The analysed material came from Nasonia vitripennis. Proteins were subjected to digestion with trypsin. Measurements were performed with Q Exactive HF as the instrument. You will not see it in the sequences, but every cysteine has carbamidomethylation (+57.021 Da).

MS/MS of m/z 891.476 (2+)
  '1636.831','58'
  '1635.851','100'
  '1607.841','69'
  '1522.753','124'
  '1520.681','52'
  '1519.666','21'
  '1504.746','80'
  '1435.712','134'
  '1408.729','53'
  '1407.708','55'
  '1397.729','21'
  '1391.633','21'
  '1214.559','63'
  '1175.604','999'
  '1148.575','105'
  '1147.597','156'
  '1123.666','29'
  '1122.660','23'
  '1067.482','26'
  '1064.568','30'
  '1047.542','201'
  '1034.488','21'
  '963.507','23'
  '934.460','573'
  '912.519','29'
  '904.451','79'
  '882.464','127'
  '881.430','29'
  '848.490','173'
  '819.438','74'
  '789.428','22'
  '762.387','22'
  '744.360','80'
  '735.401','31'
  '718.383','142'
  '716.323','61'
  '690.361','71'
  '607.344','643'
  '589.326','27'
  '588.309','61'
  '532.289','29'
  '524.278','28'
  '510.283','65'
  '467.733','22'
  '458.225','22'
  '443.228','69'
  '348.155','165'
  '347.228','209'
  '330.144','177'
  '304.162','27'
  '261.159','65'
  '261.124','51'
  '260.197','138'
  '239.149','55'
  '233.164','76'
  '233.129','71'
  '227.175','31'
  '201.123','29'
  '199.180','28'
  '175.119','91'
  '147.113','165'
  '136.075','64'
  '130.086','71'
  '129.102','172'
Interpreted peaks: {"y1+ +K": 147.11, "y2+ +I": 260.20, "y3+ +S": 347.23, "y4+ +Y": 510.28, "y5+ +P": 607.34, "y6+ +Q": 735.40, "y7+ +I": 848.49, "y8+ +D": 963.51, "y9+ +T": 1064.57, "y12+ +FSV": 1397.73, "b4+": 532.29, "b6+ +SV": 718.38, "b7+ +T": 819.44, "b8+ +D": 934.46, "b8++": 467.73, "b9+ +I": 1047.54, "b9++": 524.28, "b10+ +Q": 1175.60, "b10++": 588.31, "b12+ +PY": 1435.71, "b13+ +S": 1522.75, "b14+ +I": 1635.85, "y1-H2O+": 129.10, "y1-NH3+": 130.09, "y5-H2O+": 589.33, "y12-H2O++": 690.36, "b2-NH3+": 239.15, "b13-H2O+": 1504.75, "a14+": 1607.84, "p-H2O++": 882.46, "internal-VT": 201.12, "internal-PY-CO": 233.13, "internal-PY": 261.12, "internal-PYS-H2O": 330.14, "internal-PYS": 348.16, "internal-TDIQ": 458.23, "imm Y": 136.08}
Leading candidate: VREFSVTDIQPYSIK
Reliability: confident, 99%
Other candidates: -
PTMs: none | Share of listed intensity explained: 79% | Order not fixed by the main ion series: V1-E3, S5-V6